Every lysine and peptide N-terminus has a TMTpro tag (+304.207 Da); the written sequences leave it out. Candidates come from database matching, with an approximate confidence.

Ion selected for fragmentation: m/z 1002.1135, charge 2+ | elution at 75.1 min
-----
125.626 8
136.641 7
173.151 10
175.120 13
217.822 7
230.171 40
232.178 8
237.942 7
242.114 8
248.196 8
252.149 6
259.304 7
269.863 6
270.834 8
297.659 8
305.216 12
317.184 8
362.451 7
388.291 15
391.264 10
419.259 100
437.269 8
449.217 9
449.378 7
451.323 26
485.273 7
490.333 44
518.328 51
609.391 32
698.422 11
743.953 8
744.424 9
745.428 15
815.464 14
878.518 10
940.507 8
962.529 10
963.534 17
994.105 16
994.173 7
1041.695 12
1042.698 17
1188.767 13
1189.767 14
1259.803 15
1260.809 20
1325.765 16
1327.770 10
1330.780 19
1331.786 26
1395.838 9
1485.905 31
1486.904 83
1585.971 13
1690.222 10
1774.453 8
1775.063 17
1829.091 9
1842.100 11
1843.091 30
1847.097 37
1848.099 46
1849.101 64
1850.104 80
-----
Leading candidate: NVPEAFKGTK [99%]
Modified residues: only the fixed ones | Chemical formula: C73[13C]21H154N16[15N]6O24 | Error: +4.6 ppm | Cleavages seen: 7 of 9 | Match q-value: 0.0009 | Source protein: WW domain-binding protein 2 (Wbp2, P97765) | Species: Mus musculus | Observed mass: 2002.212 Da
Ions assigned:
-----
125.626 8 <?>
136.641 7 <?>
173.151 10 <?>
175.120 13 <?>
217.822 7 <?>
230.171 40 <?>
232.178 8 <?>
237.942 7 <?>
242.114 8 <?>
248.196 8 <?>
252.149 6 <?>
259.304 7 <?>
269.863 6 <?>
270.834 8 <?>
297.659 8 <?>
305.216 12 <cleaved tag>
317.184 8 <?>
362.451 7 <?>
388.291 15 <?>
391.264 10 <a1>
419.259 100 <b1>
437.269 8 <?>
449.217 9 <?>
449.378 7 <?>
451.323 26 <y1>
485.273 7 <?>
490.333 44 <a2>
518.328 51 <b2>
609.391 32 <y3>
698.422 11 <?>
743.953 8 <?>
744.424 9 <b4>
745.428 15 <?>
815.464 14 <b5>
878.518 10 <?>
940.507 8 <?>
962.529 10 <b6>
963.534 17 <?>
994.105 16 <?>
994.173 7 <?>
1041.695 12 <y4>
1042.698 17 <?>
1188.767 13 <y5>
1189.767 14 <y5 isotope>
1259.803 15 <y6>
1260.809 20 <y6 isotope>
1325.765 16 <?>
1327.770 10 <?>
1330.780 19 <?>
1331.786 26 <?>
1395.838 9 <?>
1485.905 31 <y8>
1486.904 83 <?>
1585.971 13 <?>
1690.222 10 <?>
1774.453 8 <?>
1775.063 17 <?>
1829.091 9 <?>
1842.100 11 <?>
1843.091 30 <?>
1847.097 37 <?>
1848.099 46 <?>
1849.101 64 <?>
1850.104 80 <?>
-----

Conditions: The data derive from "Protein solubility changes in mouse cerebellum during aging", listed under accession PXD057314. The analysed material came from Mus musculus. Experimental condition: run type: fraction series; material: cerebellum; fraction: 20. The protease used was trypsin. Note that the data were acquired on Orbitrap Exploris 480 with HCD fragmentation.